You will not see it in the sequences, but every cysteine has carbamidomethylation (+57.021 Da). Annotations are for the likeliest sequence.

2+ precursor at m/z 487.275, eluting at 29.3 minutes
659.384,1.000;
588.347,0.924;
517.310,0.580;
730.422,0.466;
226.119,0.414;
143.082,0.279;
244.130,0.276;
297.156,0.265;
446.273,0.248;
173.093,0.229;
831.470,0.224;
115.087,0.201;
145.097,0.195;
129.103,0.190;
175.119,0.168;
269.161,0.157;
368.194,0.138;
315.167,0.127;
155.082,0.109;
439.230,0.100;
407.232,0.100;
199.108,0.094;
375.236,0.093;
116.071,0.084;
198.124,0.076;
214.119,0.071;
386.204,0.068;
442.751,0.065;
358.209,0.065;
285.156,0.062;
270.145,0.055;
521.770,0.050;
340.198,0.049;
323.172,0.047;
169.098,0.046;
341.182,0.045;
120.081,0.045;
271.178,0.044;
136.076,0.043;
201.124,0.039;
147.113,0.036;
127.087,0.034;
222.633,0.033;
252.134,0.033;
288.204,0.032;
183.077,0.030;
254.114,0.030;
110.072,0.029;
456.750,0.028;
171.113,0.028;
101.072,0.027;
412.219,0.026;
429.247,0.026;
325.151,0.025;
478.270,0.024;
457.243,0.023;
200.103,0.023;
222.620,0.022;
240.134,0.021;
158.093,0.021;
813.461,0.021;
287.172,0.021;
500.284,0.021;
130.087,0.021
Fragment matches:
mz,ion
175.119,y1 +R
288.204,y2 +I
375.236,y3 +S
446.273,y4 +A
517.310,y5 +A
588.347,y6 +A
659.384,y7 +A
730.422,y8 +A
831.470,y9 +T
143.082,b2 +AA
244.130,b3 +T
315.167,b4 +A
386.204,b5 +A
457.243,b6 +A
158.093,y1-NH3
271.178,y2-NH3
358.209,y3-NH3
429.247,y4-NH3
500.284,y5-NH3
813.461,y9-H2O
407.232,y9-H2O²⁺
442.751,y10-H2O²⁺
226.119,b3-H2O
297.156,b4-H2O
368.194,b5-H2O
439.230,b6-H2O
115.087,a2
287.172,a4
478.270,p-H2O²⁺
145.097,int. AT-CO
155.082,int. AT-H2O
173.093,int. AT
201.124,int. SI
214.119,int. AAA
285.156,int. AAAA
Likeliest peptide: AATAAAAASIR (0.99)
Mods: none
Chemical formula: C40H72N14O14
Monoisotopic mass: 972.5352 Da
From protein: Sec1 family domain-containing protein 1 (SCFD1, Q8WVM8)
Residues whose order the peaks leave open: none

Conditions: Source species: Homo sapiens. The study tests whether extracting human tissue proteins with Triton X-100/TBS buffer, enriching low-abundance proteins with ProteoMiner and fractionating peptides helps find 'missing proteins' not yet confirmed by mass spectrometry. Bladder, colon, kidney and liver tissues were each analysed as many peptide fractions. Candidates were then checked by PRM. Conditions of this sample: material: bladder tissue; method: LC-MS/MS, Q Exactive HF. Fragmented using HCD.